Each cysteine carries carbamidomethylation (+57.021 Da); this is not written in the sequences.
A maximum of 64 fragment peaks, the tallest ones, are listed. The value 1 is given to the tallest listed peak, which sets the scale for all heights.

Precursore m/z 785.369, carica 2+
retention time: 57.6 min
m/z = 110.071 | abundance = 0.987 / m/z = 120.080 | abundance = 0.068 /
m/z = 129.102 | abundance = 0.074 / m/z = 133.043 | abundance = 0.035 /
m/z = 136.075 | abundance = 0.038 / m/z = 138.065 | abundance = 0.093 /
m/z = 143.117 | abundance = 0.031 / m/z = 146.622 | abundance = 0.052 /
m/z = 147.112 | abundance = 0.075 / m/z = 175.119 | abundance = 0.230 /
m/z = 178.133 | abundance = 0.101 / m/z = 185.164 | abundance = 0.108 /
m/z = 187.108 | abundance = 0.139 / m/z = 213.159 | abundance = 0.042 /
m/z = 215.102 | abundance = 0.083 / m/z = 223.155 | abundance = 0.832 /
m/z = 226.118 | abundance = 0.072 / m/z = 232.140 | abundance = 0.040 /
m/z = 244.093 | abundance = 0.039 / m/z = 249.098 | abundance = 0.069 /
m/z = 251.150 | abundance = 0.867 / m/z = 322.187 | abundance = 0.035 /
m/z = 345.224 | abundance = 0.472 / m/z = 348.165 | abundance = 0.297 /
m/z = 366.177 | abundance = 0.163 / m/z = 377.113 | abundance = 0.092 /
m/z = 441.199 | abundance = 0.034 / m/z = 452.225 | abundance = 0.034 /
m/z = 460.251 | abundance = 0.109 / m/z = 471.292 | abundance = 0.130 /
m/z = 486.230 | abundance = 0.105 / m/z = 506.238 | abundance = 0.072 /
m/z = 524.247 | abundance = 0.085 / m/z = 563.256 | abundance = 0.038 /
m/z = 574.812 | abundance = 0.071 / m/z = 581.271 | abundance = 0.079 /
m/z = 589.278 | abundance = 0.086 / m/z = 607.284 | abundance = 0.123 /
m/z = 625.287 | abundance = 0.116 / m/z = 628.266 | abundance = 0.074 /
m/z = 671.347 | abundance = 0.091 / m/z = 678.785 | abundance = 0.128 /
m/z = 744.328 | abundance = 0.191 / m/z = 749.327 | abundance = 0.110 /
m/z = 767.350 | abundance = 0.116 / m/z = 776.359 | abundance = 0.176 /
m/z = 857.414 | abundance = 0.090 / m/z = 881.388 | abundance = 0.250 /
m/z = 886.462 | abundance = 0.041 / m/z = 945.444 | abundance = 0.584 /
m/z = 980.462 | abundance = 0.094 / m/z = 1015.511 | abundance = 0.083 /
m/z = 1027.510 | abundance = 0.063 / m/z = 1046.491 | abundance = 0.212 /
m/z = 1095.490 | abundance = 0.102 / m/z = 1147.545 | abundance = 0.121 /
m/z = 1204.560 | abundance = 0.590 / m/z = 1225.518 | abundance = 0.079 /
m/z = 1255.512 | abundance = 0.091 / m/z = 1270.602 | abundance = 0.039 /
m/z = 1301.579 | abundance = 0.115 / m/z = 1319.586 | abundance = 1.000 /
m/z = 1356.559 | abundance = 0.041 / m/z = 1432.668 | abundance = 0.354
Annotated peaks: 1319.586 (y12), 110.071 (H immonium), 251.150 (b2), 223.155 (a2), 1204.560 (y11), 945.444 (y8), 345.224 (y3), 1432.668 (y13), 348.165 (b3-18), 175.119 (y1), 1046.491 (y9), 776.359 (precursor-18(2+)), 366.177 (b3), 607.284 (b6-18), 1147.545 (y10), 625.287 (b6), 1301.579 (y12-18), 749.327 (y6), 460.251 (y4), 524.247 (b5), 1225.518 (b11), 506.238 (b5-18), 232.140 (y2), 133.043 (C(cam) immonium)
Possible sequences: {"HLDGTTPVCEDIGR": "99%"}
PTMs: only the fixed ones
Molecular formula: C64H104N20O24S
Explained intensity: 70%
Backbone bonds with an ion: 11 of 13
Protein match: Cytochrome b-c1 complex subunit 1, mitochondrial (Uqcrc1, Q9CZ13)
Protein positions: 402-415
Organism: Mus musculus
Precursor neutral mass: 1568.723 Da
Peptide ends: one end was not made by the enzyme

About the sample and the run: The sample under study is from Mus musculus. Conditions of this sample: genotype: wild type. Protease for the digest: trypsin. Note that the data were acquired on Q Exactive Plus with HCD fragmentation.